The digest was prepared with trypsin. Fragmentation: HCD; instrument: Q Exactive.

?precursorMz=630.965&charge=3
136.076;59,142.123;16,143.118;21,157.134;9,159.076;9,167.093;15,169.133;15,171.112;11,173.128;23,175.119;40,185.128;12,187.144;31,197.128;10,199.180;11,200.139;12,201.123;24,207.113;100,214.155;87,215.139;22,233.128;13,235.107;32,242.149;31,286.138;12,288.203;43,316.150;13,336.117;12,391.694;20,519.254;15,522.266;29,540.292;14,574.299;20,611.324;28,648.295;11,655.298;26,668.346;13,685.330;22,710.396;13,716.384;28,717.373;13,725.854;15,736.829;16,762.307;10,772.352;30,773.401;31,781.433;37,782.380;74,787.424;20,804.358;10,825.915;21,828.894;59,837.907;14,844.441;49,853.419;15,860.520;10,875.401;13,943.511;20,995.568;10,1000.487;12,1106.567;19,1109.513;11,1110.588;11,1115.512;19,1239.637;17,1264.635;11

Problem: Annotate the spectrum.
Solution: 175.119: y1 | 522.266: y4 | 685.330: y5 | 782.380: y6 | 391.694: y6^2+ | 853.419: y7 | 1000.487: y8 | 1115.512: y9 | 655.298: y10^2+ | 736.829: y11^2+ | 772.352: y12^2+ | 828.894: y13^2+ | 235.107: b2 | 1109.513: b9 | 207.113: a2 | 136.076: Imm-Y

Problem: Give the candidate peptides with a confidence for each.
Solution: SFIAYH(cam)DFAPYFAER (prob. 0.90)

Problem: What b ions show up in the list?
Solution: b2 and b9.